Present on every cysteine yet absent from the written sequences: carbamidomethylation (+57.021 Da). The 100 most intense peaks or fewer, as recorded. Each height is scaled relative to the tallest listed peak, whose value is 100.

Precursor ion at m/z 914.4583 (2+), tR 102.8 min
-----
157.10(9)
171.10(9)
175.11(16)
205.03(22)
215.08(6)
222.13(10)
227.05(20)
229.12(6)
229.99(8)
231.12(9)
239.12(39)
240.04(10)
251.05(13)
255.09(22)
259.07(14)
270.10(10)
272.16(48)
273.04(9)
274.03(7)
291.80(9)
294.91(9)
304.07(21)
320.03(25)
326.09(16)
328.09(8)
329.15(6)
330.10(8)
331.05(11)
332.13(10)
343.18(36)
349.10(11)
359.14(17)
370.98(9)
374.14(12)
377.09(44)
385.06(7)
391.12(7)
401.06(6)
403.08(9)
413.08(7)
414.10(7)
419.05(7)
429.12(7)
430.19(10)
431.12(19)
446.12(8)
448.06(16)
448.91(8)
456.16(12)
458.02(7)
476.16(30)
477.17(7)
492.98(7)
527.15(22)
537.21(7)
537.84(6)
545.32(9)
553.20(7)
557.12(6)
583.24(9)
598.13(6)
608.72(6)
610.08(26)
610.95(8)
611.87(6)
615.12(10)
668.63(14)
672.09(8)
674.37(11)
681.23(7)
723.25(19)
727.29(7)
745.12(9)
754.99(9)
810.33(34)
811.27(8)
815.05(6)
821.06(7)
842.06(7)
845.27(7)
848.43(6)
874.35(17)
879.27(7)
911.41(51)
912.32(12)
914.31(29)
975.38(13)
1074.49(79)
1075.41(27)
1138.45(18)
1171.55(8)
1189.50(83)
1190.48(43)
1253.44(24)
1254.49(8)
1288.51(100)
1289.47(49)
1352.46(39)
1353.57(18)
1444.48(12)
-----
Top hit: GDFGVVDYTSLM[+15.9949]ALAPR - 0.99
Modifications: oxidation on M12 | Molecular formula: C81H126N20O26S | Mass error: +8.1 ppm | Protein match: Putative major head protein (ORF122, F1D1E5) | Location: 5-21 | Precursor neutral mass: 1826.902 Da | Stretches of unproven order: G1-F3, S10-L11
Explained peaks:
  175.11 y1
  272.16 y2
  343.18 y3
  456.16 y4
  527.15 y5
  674.37 y6
  874.35 y8
  975.38 y9
  1138.45 y10
  1253.44 y11
  1352.46 y12
  754.99 y14 2+
  320.03 b3
  377.09 b4
  476.16 b5
  157.10 y1-H2O
  255.09 y2-NH3
  326.09 y3-NH3
  359.14 b4-H2O
  458.02 b5-H2O
  557.12 b6-H2O
  672.09 b7-H2O
  349.10 a4
  448.06 a5
  477.17 b5 iso1
  1254.49 y11 iso1
  1353.57 y12 iso1

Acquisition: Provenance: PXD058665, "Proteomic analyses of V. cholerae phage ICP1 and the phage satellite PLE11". The study covers Vibrio cholerae O1 biovar El Tor str. N16961 and Vibrio phage ICP1_2006_E. Experimental condition: strain: ICP1_2006_Dha_E deltaCRISPR deltacas2-3; material: purified ICP1 virions; genotype: PLE-negative host; treatment: infection with ICP1_2006_Dha_E deltaCRISPR deltacas2-3 at MOI 2.5. The proteins had been digested by trypsin. Setup: Orbitrap Fusion Lumos, HCD. Fragment m/z values are accurate only to about 0.5.